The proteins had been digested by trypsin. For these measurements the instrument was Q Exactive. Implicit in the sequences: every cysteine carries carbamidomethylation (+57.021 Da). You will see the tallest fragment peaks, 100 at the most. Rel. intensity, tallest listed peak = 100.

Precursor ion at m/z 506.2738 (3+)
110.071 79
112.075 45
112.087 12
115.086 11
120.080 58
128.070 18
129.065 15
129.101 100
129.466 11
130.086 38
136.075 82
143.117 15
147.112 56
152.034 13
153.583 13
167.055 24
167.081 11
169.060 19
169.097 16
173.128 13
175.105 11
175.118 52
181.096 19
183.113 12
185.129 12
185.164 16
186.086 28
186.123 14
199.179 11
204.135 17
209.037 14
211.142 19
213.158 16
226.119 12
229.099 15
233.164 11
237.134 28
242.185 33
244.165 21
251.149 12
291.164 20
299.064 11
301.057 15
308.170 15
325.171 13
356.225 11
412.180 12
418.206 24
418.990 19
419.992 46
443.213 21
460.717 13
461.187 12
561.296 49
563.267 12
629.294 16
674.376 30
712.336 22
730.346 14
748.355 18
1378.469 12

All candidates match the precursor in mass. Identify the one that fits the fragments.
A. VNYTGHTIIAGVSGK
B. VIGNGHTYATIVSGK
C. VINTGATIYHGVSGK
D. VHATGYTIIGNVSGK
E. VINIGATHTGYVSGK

Candidate D, VHATGYTIIGNVSGK.

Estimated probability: 99%
Annotated peaks:
147.112: y_1
204.135: y_2
291.164: y_3
561.296: y_6
674.376: y_7
237.134: b_2
308.170: b_3
629.294: b_6
730.346: b_7
129.101: y_1-H2O
130.086: y_1-NH3
186.123: y_2-H2O
712.336: b_7-H2O
110.071: H immonium
136.075: Y immonium